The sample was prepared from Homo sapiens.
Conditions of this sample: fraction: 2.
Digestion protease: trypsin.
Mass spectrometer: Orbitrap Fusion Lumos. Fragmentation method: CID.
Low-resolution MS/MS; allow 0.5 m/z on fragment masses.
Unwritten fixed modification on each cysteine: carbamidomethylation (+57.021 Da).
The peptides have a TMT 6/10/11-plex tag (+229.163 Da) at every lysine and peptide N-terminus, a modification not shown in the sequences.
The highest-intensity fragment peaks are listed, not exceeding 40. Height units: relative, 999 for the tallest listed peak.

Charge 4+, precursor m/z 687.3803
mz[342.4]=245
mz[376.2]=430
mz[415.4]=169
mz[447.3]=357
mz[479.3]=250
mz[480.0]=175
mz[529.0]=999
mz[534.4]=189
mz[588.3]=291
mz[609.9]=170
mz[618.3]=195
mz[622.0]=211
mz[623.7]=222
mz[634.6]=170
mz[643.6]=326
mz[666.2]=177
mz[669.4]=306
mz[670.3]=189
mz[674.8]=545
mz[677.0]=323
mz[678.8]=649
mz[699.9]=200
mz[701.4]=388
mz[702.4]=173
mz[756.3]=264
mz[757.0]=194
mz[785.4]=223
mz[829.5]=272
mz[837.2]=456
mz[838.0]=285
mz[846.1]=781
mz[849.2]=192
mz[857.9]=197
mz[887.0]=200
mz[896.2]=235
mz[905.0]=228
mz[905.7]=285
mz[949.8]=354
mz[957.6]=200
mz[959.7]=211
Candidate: GSLTIQQVNDLLDSIASNNSAK (confidence 99%)
Bonds covered: 11 of 21
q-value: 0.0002
Protein match: DNA ligase 4 (LIG4, P49917)
Organism: Homo sapiens
Precursor neutral mass: 2745.492 Da
Order taken from the database: G1-T4, N9-L11, D13-A16, S17-N19
Fragment annotation:
529.0	b8++
846.1	y14++
674.8	y11++
376.2	y1
701.4	b5
447.3	y2
949.8	b16++
588.3	b4
829.5	b6
756.3	b12++
905.0	b15-H2O++
959.7	y16++
699.9	b11++
957.6	b7
534.4	y3
702.4	b5 iso1